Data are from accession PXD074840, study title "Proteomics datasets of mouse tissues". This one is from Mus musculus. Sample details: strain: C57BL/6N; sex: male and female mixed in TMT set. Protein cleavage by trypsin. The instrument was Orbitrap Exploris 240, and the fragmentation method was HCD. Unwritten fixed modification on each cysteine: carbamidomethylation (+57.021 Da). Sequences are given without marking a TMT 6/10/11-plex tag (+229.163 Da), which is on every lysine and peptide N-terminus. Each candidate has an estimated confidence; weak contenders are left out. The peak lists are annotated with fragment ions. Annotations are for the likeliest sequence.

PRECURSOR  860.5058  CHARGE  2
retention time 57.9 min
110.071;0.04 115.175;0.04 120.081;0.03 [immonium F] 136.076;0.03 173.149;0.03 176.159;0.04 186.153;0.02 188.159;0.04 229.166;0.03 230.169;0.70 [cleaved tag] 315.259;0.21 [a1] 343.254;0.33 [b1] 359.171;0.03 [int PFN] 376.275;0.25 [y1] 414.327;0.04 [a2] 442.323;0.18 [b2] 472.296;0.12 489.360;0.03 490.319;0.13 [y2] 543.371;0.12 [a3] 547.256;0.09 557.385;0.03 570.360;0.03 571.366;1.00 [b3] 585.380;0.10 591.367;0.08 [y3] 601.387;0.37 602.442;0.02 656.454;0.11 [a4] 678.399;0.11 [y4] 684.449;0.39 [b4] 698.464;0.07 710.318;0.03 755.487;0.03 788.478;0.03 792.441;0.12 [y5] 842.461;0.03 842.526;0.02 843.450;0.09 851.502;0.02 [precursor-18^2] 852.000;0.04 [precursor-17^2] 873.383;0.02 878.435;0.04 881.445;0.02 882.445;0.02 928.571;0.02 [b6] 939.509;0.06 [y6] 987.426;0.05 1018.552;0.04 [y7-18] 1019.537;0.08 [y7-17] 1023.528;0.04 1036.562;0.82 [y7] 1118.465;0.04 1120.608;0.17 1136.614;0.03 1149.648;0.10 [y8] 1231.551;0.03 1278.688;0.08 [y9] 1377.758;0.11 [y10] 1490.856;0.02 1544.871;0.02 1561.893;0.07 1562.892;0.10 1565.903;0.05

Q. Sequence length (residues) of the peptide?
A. 11 residues long.

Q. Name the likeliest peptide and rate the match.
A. IVEIPFNSTNK
Reliability: confident, 99%
Could also be: none found

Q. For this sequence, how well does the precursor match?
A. Computed m/z 860.5059, giving -0.1 ppm error.

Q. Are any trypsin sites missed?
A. None.

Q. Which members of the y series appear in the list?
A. y1, y2, y3, y4, y5, y6, y7, y8, y9 and y10.